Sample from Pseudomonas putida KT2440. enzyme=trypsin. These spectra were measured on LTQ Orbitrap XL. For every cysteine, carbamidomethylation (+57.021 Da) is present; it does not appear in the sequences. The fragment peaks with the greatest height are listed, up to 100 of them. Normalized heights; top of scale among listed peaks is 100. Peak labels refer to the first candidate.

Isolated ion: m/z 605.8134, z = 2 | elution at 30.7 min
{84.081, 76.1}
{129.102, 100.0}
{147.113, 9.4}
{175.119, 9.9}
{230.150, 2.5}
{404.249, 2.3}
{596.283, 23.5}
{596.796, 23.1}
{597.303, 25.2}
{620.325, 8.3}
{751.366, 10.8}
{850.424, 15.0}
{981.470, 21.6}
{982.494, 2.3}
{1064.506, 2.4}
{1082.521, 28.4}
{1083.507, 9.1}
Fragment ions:
- 147.113: y1 +K
- 404.249: y3 +KE
- 620.325: y5 +SE
- 751.366: y6 +M
- 850.424: y7 +V
- 981.470: y8 +M
- 1082.521: y9 +T
- 230.150: b2 +KT
- 1064.506: b9
- 129.102: y1-H2O
- 596.796: prec-H2O(2+)
- 597.303: prec-NH3(2+)
- 84.081: K-NH3 immonium
Sequence: KTMVMSEKEK
ID confidence: 0.99
Other possibilities: none
Modified residues: none
Formula: C50H91N13O17S2
Calculated mass: 1209.6097 Da
Precursor mass error: +2.1 ppm
Bonds covered: 7 of 9
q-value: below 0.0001
Species: Pseudomonas putida
Precursor neutral mass: 1209.612 Da